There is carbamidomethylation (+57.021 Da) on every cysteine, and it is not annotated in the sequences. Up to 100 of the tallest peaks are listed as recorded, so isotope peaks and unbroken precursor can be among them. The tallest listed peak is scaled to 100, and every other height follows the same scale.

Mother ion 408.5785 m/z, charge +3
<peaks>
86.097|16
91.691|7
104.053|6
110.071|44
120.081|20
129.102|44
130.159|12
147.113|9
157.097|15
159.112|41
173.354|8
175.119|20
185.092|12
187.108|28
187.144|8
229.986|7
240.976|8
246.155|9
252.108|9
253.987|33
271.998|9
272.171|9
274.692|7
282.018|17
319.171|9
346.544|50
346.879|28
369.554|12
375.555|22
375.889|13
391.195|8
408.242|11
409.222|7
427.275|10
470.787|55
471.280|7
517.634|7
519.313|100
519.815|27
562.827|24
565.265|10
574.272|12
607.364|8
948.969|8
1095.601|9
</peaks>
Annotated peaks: y1 = 175.119; y2 = 272.171; y7 2+ = 427.275; y8 2+ = 470.787; y9 2+ = 519.313; y9 3+ = 346.544; y10 2+ = 562.827; y10 3+ = 375.555; b2 = 187.108; y5-NH3 = 607.364; a2 = 159.112; y9 3+ iso1 = 346.879; y10 3+ iso1 = 375.889; y9 2+ iso1 = 519.815
Candidates, best first: {"VSPSKTPVRPR": "99%"}
Formula: C53H94N18O15 | Calculated monoisotopic mass: 1222.7146 Da | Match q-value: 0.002 | Observed mass: 1222.714 Da

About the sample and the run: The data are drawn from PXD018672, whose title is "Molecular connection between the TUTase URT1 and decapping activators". The analysed material came from Arabidopsis thaliana. Peptides were produced with trypsin as the protease.